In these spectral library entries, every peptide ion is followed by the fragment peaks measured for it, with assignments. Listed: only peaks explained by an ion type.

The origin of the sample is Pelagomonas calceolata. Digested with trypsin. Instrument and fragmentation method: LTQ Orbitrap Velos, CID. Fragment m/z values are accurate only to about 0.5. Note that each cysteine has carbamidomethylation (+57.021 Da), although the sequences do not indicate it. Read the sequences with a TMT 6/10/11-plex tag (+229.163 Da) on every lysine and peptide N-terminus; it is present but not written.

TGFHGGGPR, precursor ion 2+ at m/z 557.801
175.02	23	y1
331.17	38	b1
388.14	53	b2
422.17	95	b7^2+
426.18	26	y5-NH3
443.10	60	y5
507.18	100	a3
535.39	25	b3
580.29	50	y6
672.37	65	b4
673.22	27	b4 iso1
727.32	21	y7
784.37	89	y8
785.43	38	y8 iso1
786.37	43	b6
843.51	62	b7
844.40	33	b7 iso1
922.47	30	b8-H2O
940.50	32	b8
Probability: 99%

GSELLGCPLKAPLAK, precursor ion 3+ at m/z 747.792
376.27	23	y1
447.36	20	y2
475.34	9	a3
503.25	23	b3
504.34	6	b3 iso1
543.88	16	y6^2+
560.39	7	y3
616.41	40	b4
617.37	13	b4 iso1
648.72	43	y8^2+
657.52	88	y4
658.50	28	y4 iso1
701.53	7	a5
786.54	13	b6
793.46	100	b11^2+
813.52	7	y11^2+
870.09	9	y12^2+
933.84	15	b14^2+
946.61	19	b7
947.57	9	b7 iso1
1156.69	5	b9
Probability: 99%